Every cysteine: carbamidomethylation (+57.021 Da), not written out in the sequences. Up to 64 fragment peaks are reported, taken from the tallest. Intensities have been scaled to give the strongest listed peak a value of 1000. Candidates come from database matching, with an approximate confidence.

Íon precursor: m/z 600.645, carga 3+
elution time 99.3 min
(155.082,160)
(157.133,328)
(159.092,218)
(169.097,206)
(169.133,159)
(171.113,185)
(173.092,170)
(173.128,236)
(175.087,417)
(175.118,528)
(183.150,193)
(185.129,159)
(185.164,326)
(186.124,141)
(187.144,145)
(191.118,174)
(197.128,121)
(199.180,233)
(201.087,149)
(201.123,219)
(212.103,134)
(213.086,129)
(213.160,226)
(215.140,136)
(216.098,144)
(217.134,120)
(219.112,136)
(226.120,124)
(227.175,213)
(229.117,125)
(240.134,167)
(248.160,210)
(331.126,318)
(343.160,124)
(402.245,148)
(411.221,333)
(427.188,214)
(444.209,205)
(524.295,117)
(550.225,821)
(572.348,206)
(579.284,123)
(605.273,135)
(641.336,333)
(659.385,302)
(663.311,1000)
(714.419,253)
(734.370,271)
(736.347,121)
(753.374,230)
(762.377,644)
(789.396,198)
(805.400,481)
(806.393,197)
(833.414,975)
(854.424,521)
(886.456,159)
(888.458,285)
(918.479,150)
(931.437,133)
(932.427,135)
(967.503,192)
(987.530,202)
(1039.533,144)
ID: DRYDLVAITNDIYTK, 99%
PTMs: none; Molecular formula: C80H126N20O27; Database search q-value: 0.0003; Protein's organism: Cupriavidus metallidurans; Neutral mass: 1798.913 Da; Residues the ladder does not order: D1-D4, N10-I12, T14-K15
Matched peaks:
- y2, 248.160
- TND internal, 331.126
- NDI internal, 343.160
- y3, 411.221
- ITND internal, 444.209
- b4, 550.225
- b5, 663.311
- y6-NH3, 736.347
- y6, 753.374
- b6, 762.377
- b7, 833.414
- y7, 854.424
- y8, 967.503

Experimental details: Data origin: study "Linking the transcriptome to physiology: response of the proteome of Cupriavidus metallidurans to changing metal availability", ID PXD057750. The sample was prepared from Cupriavidus metallidurans CH34. Proteolysis: trypsin. Fragmentation by HCD; spectra measured on Orbitrap Exploris 480.